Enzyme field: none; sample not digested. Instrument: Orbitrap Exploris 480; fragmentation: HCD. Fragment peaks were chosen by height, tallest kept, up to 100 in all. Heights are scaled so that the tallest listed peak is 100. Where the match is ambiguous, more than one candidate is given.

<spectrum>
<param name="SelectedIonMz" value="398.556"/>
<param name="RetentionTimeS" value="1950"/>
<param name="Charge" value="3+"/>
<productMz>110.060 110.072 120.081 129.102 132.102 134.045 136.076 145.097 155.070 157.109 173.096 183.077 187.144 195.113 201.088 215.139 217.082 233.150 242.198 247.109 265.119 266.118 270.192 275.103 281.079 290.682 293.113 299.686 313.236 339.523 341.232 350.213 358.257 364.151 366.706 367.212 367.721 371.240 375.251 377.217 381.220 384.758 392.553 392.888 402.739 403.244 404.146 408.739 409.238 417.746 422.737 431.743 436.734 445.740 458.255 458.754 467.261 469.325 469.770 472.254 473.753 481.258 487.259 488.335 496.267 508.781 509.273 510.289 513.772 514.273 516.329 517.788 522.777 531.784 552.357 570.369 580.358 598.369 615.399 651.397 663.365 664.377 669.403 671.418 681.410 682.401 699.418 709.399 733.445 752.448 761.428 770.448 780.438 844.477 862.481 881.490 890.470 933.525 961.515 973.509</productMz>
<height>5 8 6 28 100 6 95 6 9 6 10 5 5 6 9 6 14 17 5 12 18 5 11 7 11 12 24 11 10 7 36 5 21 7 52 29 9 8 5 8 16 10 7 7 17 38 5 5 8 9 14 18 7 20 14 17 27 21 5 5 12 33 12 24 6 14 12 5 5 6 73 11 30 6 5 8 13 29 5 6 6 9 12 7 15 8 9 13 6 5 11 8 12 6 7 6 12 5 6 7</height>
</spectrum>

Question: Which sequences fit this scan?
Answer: RLAKEYEATL (firm)

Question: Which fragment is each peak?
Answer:
132.102  y1
136.076  Y immonium
215.139  y2-H2O
233.150  y2
242.198  a2
270.192  b2
290.682  b5-H2O 2+
299.686  b5 2+
313.236  a3
341.232  b3
364.151  int(YEA)
381.220  b6 2+
392.553  parent-H2O 3+
392.888  parent-H2O 3+ isotope
436.734  b7-H2O 2+
445.740  b7 2+
469.325  b4
472.254  b8-H2O 2+
481.258  b8 2+
522.777  b9-H2O 2+
531.784  b9 2+
570.369  a5
580.358  b5-H2O
598.369  b5
761.428  b6
862.481  a7
890.470  b7
961.515  b8